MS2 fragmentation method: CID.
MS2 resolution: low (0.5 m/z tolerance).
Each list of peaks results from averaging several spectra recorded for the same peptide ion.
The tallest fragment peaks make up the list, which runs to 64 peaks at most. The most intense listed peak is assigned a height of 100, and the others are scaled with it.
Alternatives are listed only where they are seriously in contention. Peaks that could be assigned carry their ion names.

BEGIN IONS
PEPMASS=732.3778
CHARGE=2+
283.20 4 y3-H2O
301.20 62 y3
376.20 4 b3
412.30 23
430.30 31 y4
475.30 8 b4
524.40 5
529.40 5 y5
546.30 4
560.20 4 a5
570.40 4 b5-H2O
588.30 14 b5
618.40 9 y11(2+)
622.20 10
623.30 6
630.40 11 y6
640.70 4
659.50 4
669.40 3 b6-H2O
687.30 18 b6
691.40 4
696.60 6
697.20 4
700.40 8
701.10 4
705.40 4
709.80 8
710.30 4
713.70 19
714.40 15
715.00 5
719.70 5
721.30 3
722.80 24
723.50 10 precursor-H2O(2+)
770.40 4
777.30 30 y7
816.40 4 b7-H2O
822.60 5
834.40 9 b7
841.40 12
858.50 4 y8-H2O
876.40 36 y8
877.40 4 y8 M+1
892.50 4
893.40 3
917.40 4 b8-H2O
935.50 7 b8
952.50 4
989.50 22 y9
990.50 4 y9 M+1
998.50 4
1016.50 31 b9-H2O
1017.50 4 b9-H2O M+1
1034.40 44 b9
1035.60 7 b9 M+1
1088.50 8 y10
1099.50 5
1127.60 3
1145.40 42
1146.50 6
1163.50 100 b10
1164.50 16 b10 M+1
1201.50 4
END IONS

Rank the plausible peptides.
LDM[Oxidation]VLVM[Oxidation]TVEPGK
Confidence: firm, 99%
Alternative assignments: n/a

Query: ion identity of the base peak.
The peak at m/z 1163.50 is assigned to b10, which represents the first 10 residues (LDMVLVMTVE), charge 1+.

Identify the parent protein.
Ribulose-phosphate 3-epimerase (SPAC31G5.05c, O14105), residues 135 to 147.

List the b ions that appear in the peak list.
b3, b4, b5, b6, b7, b8, b9 and b10.

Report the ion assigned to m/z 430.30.
Peak m/z 430.30 -> y4: the last 4 residues (EPGK), charge 1+.